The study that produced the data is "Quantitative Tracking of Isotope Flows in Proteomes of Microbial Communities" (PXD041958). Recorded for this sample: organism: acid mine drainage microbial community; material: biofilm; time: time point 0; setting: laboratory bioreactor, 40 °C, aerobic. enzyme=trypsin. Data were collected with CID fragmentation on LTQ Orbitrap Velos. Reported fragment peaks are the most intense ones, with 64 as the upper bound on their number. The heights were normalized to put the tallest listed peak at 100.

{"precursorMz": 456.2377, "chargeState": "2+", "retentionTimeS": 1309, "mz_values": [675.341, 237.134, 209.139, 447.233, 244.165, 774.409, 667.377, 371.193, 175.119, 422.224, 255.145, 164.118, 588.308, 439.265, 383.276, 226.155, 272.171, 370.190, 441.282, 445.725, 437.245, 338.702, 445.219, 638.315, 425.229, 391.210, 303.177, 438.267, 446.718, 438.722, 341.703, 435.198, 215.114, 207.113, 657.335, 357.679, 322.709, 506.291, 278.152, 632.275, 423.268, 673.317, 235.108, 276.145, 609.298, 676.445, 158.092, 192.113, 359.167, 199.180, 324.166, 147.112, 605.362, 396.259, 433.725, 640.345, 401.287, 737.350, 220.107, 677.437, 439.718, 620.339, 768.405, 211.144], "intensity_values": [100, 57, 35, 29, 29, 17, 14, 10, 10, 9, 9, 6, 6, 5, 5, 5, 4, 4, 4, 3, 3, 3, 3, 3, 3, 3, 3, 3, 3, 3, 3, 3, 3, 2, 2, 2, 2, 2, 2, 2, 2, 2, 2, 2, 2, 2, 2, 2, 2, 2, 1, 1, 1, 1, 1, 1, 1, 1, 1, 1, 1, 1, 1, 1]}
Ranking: {"HVSQ[Deamidated]GVGAR": "very high, 98%"}
Mods: deamidation on Q4; Molecular formula: C37H62N14O13; Monoisotopic mass: 910.4621 Da; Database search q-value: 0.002; Neutral mass: 910.461 Da; Order not fixed by the main ion series: Q4-V6, G7-A8
Labelled peaks: 175.119 is y1, 303.177 is y3, 588.308 is y6, 675.341 is y7, 774.409 is y8, 237.134 is b2, 324.166 is b3, 609.298 is b6, 737.350 is b8, 158.092 is y1-17, 657.335 is y7-18, 435.198 is b4-18, 209.139 is a2, 447.233 is precursor-18^2